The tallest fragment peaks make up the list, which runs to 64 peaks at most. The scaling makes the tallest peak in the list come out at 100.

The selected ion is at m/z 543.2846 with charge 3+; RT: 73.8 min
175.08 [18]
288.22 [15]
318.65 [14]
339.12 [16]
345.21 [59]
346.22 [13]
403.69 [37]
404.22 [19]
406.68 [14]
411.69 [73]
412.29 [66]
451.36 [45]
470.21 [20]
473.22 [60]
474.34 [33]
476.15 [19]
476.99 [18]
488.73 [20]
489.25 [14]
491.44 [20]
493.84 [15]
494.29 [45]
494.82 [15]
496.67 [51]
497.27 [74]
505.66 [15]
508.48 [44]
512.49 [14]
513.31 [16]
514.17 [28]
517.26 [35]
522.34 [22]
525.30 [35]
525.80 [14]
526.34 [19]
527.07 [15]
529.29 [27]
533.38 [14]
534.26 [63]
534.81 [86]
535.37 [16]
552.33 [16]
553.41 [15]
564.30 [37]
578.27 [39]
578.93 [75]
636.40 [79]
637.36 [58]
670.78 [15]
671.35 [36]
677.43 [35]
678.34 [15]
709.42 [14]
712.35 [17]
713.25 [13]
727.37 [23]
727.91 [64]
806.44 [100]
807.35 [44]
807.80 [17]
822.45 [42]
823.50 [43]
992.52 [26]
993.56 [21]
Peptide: (tmtpro)-GSDLEWYQGIR
ID confidence: 0.99
Elemental formula: C67[13C]7H111N17[15N]2O22; Theoretical neutral mass: 1626.8327 Da; Intensity explained: 39%; Bonds covered: 8 of 10; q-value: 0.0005; Protein: NAD-specific glutamate dehydrogenase, large form (KY5_3163c, A0A291Q8Z4); Taxon: Streptomyces formicae; Neutral mass: 1626.832 Da; Stretches of unproven order: G1-D3
Marked peaks:
175.08,y1
288.22,y2
318.65,y5 2+
345.21,y3
403.69,b5 2+
411.69,y6 2+
473.22,y4
476.15,y7 2+
496.67,b6 2+
564.30,b3
578.27,b7 2+
636.40,y5
670.78,b9 2+
677.43,b4
678.34,b4 isotope
727.37,b10 2+
806.44,b5
807.35,b5 isotope
822.45,y6
992.52,b6
993.56,b6 isotope

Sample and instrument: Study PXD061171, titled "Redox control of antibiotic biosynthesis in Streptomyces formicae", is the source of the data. The sample was taken from Streptomyces formicae. Conditions of this sample: material: whole-cell biomass; medium: SFM agar; time: 5 days growth. Digestion was done with trypsin. Peptides were fragmented with CID and the spectra were recorded on Orbitrap Eclipse. Fragment masses are of low resolution, good to about 0.5 m/z.